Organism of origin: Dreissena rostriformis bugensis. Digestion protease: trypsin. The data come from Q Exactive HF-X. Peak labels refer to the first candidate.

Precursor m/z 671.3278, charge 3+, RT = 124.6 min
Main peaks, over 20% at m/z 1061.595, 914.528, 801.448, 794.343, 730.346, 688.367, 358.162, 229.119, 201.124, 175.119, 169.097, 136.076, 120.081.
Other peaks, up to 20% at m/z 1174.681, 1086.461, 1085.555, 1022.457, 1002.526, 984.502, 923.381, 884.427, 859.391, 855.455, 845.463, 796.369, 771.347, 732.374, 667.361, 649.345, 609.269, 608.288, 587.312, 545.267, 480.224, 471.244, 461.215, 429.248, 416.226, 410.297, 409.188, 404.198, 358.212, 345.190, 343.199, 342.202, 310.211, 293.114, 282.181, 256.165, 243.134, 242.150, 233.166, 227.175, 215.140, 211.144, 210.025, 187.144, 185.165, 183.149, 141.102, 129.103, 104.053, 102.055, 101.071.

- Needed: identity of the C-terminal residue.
  Arginine, i.e. R.

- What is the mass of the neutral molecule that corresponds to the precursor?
  2010.962 Da, calculated as (m/z − 1.00728) × 3.

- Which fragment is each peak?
  y1	175.119
y3	409.188
y4	480.224
y5	609.269
y7	794.343
y8	923.381
y9	1086.461
b2	229.119
b3	358.162
b4	471.244
y3-CH4SO	345.190
y4-CH4SO	416.226
y5-CH4SO	545.267
y7-CH4SO	730.346
y8-CH4SO	859.391
y9-CH4SO	1022.457
b6-H2O	667.361
a2	201.124
int(TIQ)	343.199
imm Q	101.071
imm E	102.055
imm M	104.053
imm Y	136.076

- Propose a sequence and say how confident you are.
  - DIELLTIQYEGQEASM[Oxidation]R [secure]
Probably mixed in: DLEVLYFGPC[Carbamidomethyl]K (2+, m/z 670.83): y3 404.198, y4 461.215, y5 608.288, y6 771.347